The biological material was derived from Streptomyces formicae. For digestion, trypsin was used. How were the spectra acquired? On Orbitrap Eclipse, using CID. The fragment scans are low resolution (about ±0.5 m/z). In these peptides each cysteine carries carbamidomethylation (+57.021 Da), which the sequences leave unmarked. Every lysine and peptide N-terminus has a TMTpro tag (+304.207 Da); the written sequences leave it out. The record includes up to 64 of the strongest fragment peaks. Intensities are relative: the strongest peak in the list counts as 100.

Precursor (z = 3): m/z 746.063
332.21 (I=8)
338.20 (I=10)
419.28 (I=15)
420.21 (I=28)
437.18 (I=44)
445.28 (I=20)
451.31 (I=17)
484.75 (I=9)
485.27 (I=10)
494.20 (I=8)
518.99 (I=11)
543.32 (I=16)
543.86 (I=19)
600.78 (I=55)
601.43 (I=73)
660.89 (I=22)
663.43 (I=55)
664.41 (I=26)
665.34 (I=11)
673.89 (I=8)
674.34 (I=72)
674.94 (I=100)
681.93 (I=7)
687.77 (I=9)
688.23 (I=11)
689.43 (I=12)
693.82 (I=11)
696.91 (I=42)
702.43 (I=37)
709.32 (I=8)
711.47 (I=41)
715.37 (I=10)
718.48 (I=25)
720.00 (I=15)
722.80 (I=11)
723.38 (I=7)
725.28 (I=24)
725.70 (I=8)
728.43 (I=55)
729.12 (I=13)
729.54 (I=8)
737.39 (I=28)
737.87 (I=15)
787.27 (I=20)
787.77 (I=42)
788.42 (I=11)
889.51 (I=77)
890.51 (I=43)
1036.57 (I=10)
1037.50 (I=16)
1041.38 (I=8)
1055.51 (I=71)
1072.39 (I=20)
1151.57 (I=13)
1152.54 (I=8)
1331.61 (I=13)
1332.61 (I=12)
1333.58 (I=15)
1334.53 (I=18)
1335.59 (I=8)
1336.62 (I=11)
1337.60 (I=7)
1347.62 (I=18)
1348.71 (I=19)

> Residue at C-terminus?
The residue is lysine (K).

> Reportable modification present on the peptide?
No modifications to list.

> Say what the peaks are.
332.21 y3++, 445.28 y5++, 451.31 y1, 484.75 b7-H2O++, 494.20 b7++, 518.99 y6++, 543.32 b8++, 600.78 b9++, 663.43 y3, 664.41 y3 M+1, 674.34 b10++, 722.80 b11++, 787.77 b12++, 889.51 y5, 890.51 y5 M+1, 1036.57 y6, 1151.57 y7, 1152.54 y7 M+1, 1347.62 b10, 1348.71 b10 M+1

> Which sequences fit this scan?
LTHDGSAVDFPEPDK
How sure: 99%

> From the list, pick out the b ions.
b7, b8, b9, b10, b11 and b12.

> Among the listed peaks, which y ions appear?
y1, y3, y5, y6 and y7.